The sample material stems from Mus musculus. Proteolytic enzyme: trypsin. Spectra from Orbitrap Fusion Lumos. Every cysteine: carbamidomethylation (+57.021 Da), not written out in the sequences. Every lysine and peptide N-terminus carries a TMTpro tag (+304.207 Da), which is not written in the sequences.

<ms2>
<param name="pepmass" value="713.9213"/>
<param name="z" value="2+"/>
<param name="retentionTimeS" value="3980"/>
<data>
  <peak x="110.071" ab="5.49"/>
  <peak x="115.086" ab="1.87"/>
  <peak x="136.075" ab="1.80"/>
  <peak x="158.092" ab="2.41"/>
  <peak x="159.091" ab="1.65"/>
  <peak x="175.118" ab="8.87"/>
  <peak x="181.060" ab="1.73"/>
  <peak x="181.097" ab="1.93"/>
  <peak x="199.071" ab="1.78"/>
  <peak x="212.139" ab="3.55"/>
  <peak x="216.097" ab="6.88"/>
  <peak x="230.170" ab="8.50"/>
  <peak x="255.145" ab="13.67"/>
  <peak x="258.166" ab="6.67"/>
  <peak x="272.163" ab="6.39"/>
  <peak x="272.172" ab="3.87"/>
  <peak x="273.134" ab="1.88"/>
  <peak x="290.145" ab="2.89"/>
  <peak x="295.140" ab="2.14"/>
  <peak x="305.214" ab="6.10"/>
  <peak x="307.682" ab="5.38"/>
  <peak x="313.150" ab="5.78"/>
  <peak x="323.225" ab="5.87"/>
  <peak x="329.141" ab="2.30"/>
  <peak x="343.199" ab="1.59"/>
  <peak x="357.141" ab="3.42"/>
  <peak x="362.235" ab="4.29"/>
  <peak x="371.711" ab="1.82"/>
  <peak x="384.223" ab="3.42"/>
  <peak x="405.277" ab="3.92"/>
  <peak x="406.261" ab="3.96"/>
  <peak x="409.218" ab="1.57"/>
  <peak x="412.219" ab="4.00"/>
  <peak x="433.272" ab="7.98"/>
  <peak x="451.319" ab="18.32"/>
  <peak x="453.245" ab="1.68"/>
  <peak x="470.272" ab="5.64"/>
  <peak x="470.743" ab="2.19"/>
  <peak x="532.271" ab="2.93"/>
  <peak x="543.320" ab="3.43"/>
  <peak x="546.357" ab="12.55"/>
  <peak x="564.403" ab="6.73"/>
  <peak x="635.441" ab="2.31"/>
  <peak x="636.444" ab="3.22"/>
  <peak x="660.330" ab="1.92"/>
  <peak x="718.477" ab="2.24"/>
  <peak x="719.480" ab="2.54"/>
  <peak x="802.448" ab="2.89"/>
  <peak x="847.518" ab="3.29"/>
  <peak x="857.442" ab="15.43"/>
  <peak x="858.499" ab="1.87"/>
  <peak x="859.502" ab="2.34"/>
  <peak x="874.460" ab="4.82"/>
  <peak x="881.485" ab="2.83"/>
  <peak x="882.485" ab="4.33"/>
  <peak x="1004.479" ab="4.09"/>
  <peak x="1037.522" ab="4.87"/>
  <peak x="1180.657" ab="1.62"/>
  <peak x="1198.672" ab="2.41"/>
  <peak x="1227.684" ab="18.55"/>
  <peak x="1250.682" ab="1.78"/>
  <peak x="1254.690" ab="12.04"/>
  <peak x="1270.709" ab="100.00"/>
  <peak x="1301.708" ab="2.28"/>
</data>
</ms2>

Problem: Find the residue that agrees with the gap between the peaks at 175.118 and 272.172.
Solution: A residue mass of 97.053, that of proline (P), matches the observed gap of 97.054.

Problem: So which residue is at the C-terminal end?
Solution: R (arginine).

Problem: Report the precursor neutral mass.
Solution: That works out to 1425.828 Da: (m/z − 1.00728) × 2.

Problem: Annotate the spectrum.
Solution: 255.145 = y2-NH3, 546.357 = b3, 175.118 = y1, 433.272 = b2, 305.214 = cleaved tag, 470.272 = y4, 362.235 = b1, 405.277 = a2, 272.172 = y2, 881.485 = y8, 158.092 = y1-NH3, 858.499 = b6, 453.245 = y4-NH3

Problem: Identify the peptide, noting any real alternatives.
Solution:
1. GALPTNVPTPR, 99%

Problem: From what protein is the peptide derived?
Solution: Cleavage stimulation factor subunit 2 (Cstf2, Q8BIQ5), residues 309 to 319.